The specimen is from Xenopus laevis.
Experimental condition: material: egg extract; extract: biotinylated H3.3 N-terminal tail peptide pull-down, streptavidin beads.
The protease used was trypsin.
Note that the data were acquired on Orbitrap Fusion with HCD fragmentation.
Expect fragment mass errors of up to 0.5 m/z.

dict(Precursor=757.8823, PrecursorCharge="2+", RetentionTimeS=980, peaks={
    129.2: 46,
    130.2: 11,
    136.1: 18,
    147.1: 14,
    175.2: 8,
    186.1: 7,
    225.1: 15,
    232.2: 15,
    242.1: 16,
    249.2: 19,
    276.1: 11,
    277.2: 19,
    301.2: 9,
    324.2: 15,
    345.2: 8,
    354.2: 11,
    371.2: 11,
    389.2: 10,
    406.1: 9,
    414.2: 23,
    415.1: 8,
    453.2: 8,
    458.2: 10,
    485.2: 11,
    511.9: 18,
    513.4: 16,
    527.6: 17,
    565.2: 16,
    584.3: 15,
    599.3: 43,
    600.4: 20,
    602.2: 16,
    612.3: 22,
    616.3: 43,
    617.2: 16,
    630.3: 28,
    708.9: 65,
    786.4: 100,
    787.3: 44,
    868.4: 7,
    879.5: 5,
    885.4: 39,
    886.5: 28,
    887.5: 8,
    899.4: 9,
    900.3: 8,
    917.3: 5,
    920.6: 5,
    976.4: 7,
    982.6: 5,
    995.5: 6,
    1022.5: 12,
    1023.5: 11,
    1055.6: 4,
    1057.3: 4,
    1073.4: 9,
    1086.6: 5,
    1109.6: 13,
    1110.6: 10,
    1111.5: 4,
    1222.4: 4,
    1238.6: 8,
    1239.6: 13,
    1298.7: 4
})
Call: IYESHVGIASPEGR
Chance of being right: 99%
Also possible: none
Modified residues: none
Elemental formula: C66H103N19O22
Intensity explained: 56%
Cleavages seen: 9 of 13
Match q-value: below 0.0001
Precursor neutral mass: 1513.750 Da
Fragment matches: imm(Y) = 136.1, y1 = 175.2, y2 = 232.2, a2 = 249.2, b2 = 277.2, b3-NH3 = 389.2, b3 = 406.1, y4 = 458.2, y10²⁺ = 511.9, y6-NH3 = 599.3, y6-NH3 iso1 = 600.4, a5 = 602.2, b5-H2O = 612.3, y6 = 616.3, y6 iso1 = 617.2, b5 = 630.3, y8 = 786.4, y8 iso1 = 787.3, y9-NH3 = 868.4, y9 = 885.4, y9 iso1 = 886.5, b8 = 899.4, y10 = 1022.5, y11 = 1109.6, y11 iso1 = 1110.6, y12 = 1238.6